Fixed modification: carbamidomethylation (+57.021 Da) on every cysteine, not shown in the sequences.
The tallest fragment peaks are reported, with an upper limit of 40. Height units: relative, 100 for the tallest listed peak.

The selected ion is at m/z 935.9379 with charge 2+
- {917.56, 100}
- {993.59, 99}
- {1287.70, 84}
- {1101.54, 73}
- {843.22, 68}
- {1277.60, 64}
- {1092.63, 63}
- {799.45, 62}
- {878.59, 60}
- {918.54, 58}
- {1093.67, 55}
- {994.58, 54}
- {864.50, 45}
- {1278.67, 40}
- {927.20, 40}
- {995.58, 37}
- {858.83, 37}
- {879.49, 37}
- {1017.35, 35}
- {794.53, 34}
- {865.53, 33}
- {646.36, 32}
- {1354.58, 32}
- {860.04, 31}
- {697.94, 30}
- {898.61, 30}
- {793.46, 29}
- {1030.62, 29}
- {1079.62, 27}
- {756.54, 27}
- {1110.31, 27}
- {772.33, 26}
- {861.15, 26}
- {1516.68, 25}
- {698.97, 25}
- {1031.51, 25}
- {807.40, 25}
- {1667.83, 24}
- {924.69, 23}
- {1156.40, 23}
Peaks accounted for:
| m/z | ion |
|---|---|
| 646.36 | y6 |
| 793.46 | y7 |
| 864.50 | y8 |
| 993.59 | y9 |
| 1092.63 | y10 |
| 1277.60 | y12 |
| 843.22 | y15++ |
| 1354.58 | b12 |
| 1667.83 | b15 or y15-NH3 |
| 927.20 | parent-H2O++ |
| 994.58 | y9 isotope |
| 1093.67 | y10 isotope |
| 1278.67 | y12 isotope |
Call: GEYDEGQVEAFESLLGK, 0.99
Mods: none
Chemical formula: C82H123N19O31
Mass error: -1.1 ppm
Share of listed intensity explained: 38%
Cleavages seen: 8 of 16
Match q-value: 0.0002
Source protein: Uncharacterized protein (KP509_34G040700, A0A8T2QKG9)
Species: Ceratopteris richardii
Neutral mass: 1869.861 Da

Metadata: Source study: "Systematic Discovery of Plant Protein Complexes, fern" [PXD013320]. The sample was taken from Ceratopteris richardii. The sample: run type: fraction series; material: frond extract; extract: native extract, size exclusion chromatography. Proteolysis: trypsin. The peptides were measured on Orbitrap Fusion. Fragment tolerance: 0.5 m/z.